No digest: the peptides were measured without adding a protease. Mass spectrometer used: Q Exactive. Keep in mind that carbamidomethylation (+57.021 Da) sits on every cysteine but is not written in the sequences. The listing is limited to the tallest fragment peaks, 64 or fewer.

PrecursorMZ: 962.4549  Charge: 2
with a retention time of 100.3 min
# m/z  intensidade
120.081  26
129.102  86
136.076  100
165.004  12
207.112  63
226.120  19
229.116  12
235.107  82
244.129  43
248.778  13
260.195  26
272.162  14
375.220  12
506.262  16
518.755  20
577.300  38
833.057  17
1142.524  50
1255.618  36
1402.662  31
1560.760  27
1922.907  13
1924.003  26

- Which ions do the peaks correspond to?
    260.195 y2+ +KI
  375.220 y3+ +D
  506.262 y4+ +M
  577.300 y5+ +A
  1142.524 y10+
  1255.618 y11+ +I
  1560.760 y14+ +GTF
  235.107 b2+ +YA
  207.112 a2+
  244.129 int DK
  120.081 imm(F)
  136.076 imm(Y)

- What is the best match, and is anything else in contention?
  YAEGTFISDYSIAMDKI - 99%

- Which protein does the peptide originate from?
  Gastric inhibitory polypeptide (Gip, P48756), residues 44 to 60.

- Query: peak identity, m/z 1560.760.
  Identity of m/z 1560.760: y14+ - the last 14 residues (GTFISDYSIAMDKI), charge 1+.